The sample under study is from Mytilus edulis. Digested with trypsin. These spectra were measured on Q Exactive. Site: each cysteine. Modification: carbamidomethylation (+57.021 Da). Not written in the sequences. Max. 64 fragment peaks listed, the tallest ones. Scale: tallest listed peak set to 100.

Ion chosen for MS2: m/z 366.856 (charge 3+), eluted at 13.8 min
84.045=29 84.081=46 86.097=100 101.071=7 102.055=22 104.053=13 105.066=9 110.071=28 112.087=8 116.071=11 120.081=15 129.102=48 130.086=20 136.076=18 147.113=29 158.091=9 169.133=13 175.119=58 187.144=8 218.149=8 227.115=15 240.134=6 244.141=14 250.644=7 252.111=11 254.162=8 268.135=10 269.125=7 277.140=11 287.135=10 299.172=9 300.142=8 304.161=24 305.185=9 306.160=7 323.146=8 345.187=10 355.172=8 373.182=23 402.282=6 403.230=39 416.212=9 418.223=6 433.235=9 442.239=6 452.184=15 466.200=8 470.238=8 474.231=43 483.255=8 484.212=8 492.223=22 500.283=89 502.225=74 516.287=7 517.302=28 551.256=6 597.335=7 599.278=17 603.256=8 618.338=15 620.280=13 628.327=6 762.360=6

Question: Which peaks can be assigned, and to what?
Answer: 175.119 = y1, 304.161 = y2, 403.230 = y3, 500.283 = y4, 250.644 = y4 2+, 597.335 = y5, 299.172 = y5 2+, 244.141 = b2, 373.182 = b3, 502.225 = b4, 599.278 = b5, 300.142 = b5 2+, 158.091 = y1-NH3, 287.135 = y2-NH3, 483.255 = y4-NH3, 227.115 = b2-NH3, 355.172 = b3-H2O, 484.212 = b4-H2O, 345.187 = a3, 474.231 = a4, 84.045 = imm(E-H2O), 102.055 = imm(E), 112.087 = imm(R-NH3)

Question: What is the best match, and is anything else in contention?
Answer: SREEPPVER
Confidence: 99%

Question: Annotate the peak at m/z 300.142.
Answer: It is b5 2+ at m/z 300.142: the first 5 residues (SREEP), charge 2+.

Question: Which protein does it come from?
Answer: non-specific serine/threonine protein kinase (MEDL_63589, A0A8S3VAQ7), residues 9 to 17.

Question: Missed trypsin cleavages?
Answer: Total missed: 1 (after R2).